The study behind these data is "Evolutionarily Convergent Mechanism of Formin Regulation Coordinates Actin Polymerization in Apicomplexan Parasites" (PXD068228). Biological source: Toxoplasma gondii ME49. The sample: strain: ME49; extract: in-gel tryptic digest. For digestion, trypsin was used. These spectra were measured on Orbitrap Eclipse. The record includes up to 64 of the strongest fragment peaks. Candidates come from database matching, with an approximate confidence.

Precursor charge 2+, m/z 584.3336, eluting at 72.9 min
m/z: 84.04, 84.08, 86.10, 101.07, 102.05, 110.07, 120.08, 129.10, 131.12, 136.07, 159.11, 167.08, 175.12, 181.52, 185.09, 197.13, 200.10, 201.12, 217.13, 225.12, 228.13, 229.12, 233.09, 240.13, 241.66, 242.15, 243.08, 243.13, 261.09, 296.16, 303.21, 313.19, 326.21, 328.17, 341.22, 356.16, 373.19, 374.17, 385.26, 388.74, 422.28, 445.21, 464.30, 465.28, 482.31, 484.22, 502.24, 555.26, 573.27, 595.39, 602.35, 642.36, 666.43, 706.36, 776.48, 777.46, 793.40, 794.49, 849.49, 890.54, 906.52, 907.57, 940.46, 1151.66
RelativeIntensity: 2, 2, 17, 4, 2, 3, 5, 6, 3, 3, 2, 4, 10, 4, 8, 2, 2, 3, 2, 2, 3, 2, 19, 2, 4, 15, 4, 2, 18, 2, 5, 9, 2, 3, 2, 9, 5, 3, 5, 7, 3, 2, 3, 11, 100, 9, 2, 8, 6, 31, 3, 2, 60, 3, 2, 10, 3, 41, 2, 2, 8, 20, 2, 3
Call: EMLQALPPLR
Reliability: secure
Mods: none
Formula: C52H90N14O14S
Backbone bonds with an ion: 7 of 9
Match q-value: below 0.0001
Measured neutral mass: 1166.653 Da
Fragment assignments:
imm(E-H2O)	84.04
imm(L/I)	86.10
imm(Q)	101.07
a1+	102.05
y1+	175.12
int(QA)	200.10
a2+	233.09
int(LQ)	242.15
b2-H2O+	243.08
b2+	261.09
int(LQA)	313.19
b3-H2O+	356.16
int(MLQ)	373.19
b3+	374.17
y3+	385.26
y4-H2O+	464.30
y4-NH3+	465.28
y4+	482.31
b4-H2O+	484.22
b4+	502.24
b5-H2O+	555.26
b5+	573.27
y5+	595.39
y6+	666.43
y7-NH3+	777.46
y7+	794.49
y8-NH3+	890.54
y8+	907.57